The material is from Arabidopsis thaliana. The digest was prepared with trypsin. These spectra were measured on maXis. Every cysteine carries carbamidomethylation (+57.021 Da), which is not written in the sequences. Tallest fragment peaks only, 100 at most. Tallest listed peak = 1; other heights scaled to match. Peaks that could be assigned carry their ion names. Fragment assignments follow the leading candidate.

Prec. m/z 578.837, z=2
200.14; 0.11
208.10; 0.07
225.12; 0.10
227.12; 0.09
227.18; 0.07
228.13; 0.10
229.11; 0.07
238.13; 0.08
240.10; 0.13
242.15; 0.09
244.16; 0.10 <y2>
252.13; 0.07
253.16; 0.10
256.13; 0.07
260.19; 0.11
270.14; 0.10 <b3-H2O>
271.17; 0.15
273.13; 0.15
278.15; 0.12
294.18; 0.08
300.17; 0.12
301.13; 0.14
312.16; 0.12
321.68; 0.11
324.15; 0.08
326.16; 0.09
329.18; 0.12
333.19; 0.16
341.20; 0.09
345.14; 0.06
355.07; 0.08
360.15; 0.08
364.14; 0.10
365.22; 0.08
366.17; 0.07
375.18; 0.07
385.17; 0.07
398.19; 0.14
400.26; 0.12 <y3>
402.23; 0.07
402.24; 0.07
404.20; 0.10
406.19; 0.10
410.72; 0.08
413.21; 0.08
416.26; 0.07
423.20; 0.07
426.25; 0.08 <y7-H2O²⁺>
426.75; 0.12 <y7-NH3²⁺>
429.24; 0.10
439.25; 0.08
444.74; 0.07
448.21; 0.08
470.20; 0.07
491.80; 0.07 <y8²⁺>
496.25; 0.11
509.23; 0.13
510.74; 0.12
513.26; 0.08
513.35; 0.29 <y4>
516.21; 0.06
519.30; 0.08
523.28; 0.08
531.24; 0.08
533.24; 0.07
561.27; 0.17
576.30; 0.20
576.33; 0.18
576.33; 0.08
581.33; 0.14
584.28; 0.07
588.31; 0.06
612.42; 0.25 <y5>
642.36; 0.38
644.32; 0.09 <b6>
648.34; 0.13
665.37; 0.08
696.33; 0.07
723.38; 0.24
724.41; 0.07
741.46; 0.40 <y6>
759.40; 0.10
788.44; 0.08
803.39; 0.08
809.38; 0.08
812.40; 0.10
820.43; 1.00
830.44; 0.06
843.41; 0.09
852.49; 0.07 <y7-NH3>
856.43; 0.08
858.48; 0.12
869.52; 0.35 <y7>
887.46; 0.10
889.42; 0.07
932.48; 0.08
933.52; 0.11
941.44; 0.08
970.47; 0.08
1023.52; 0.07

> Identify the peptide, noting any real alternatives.
SSLQEVLRPK
Match confidence: 0.99

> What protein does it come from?
DUF3730 domain-containing protein (C24_LOCUS14112, A0A5S9XGP3), residues 599 to 608 (not unique: other genes encoding it, 1).

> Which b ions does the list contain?
b6.

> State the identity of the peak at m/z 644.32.
The peak at m/z 644.32 is b6: the first 6 residues (SSLQEV), charge 1+.